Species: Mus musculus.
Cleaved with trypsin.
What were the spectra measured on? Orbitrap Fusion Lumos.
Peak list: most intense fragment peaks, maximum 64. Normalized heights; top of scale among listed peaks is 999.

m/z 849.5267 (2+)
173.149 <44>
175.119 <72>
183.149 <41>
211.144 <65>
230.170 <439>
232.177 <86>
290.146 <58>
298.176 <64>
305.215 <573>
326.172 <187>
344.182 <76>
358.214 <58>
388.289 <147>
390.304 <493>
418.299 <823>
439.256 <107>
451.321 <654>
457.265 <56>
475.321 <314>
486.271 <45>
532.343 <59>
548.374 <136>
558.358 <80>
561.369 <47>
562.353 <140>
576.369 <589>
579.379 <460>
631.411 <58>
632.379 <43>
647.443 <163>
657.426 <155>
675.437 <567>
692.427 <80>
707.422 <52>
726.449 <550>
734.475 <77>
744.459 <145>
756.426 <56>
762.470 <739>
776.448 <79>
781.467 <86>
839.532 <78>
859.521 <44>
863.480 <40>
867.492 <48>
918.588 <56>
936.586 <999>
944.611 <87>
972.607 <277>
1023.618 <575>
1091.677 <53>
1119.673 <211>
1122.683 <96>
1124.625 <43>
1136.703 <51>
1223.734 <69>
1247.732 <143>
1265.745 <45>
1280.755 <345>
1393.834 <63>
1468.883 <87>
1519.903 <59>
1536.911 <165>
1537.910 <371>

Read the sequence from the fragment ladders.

The precursor m/z of 849.5267 at charge 2+ translates to a neutral mass of 1697.039 Da.

y fragments, read from the C-terminus, starting with one water and one proton (19.018):
y1 451.321: +432.303 = K(+304.21)
y2 579.379: +128.058 = Q
y3 726.449: +147.070 = F
y4 839.532: +113.083 = L/I
y5 936.586: +97.054 = P
y6 1023.618: +87.032 = S
y7 1122.683: +99.065 = V
y8 1223.734: +101.051 = T
y9 1280.755: +57.021 = G
MH+ - last y ion: 417.29 = L/I with the terminal +304.21

b ions: N-terminus first, starting mass one proton (1.007):
b1 418.299: +417.292 = L/I with the terminal +304.21
b2 475.321: +57.022 = G
b3 576.369: +101.048 = T
b4 675.437: +99.068 = V
b5 762.470: +87.033 = S
b6 859.521: +97.051 = P
b7 972.607: +113.086 = L/I
b8 1119.673: +147.066 = F
b9 1247.732: +128.059 = Q
From the end of the b ladder to the whole peptide (MH+, less water): 432.30 = K(+304.21)

Sequence matched: [+304.2071]-IGTVSPLFQK[+304.2071] (theoretical mass 1697.037 Da). The masses do not tell L from I, so that choice is not read from the ladders.

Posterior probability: 99%
Assignments: 183.149 is PL-CO internal; 211.144 is PL internal; 298.176 is SPL internal; 305.215 is tag ion; 358.214 is PLF internal; 390.304 is a1; 418.299 is b1; 451.321 is y1; 475.321 is b2; 486.271 is PLFQ internal; 548.374 is a3; 558.358 is b3-H2O; 561.369 is y2-H2O; 562.353 is y2-NH3; 576.369 is b3; 579.379 is y2; 647.443 is a4; 657.426 is b4-H2O; 675.437 is b4; 726.449 is y3; 734.475 is a5; 744.459 is b5-H2O; 762.470 is b5; 839.532 is y4; 859.521 is b6; 936.586 is y5; 944.611 is a7; 972.607 is b7; 1023.618 is y6; 1091.677 is a8; 1119.673 is b8; 1122.683 is y7; 1223.734 is y8; 1247.732 is b9; 1280.755 is y9